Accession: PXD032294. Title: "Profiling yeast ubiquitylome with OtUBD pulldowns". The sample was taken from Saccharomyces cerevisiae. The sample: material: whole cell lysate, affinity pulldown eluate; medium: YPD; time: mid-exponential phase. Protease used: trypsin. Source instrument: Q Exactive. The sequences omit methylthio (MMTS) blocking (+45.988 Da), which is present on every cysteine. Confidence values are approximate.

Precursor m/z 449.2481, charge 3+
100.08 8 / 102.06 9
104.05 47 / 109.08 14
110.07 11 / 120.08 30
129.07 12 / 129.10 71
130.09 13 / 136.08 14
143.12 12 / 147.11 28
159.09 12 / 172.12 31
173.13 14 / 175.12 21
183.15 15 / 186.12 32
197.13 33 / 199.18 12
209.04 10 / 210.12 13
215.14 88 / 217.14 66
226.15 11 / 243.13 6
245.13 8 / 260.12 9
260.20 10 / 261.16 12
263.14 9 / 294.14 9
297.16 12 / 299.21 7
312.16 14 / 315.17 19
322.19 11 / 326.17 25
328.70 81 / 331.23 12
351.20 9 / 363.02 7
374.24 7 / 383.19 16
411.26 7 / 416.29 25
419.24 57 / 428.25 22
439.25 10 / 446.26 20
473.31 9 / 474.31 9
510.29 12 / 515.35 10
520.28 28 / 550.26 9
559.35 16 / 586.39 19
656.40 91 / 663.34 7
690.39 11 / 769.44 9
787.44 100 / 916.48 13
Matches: {"MLGKEPGLTPFR": "99%"}
Modifications: none
Chemical formula: C61H100N16O16S
Matched intensity: 35%
Backbone bonds with an ion: 8 of 11
From protein: Sterol-4-alpha-carboxylate 3-dehydrogenase ERG26, decarboxylating (ERG26, P53199)
Protein's organism: Saccharomyces cerevisiae
Measured neutral mass: 1344.722 Da
Ion assignments: {"imm E": 102.06, "imm M": 104.05, "imm F": 120.08, "y(1)": 175.12, "y(3)++": 210.12, "a(2)": 217.14, "b(2)": 245.13, "internal GKE-H2O": 297.16, "internal LGK": 299.21, "internal GKE": 315.17, "y(2)": 322.19, "y(3)": 419.24, "internal LGKE": 428.25, "y(4)": 520.28, "y(6)": 690.39, "y(7)-H2O": 769.44, "y(7)": 787.44, "y(8)": 916.48}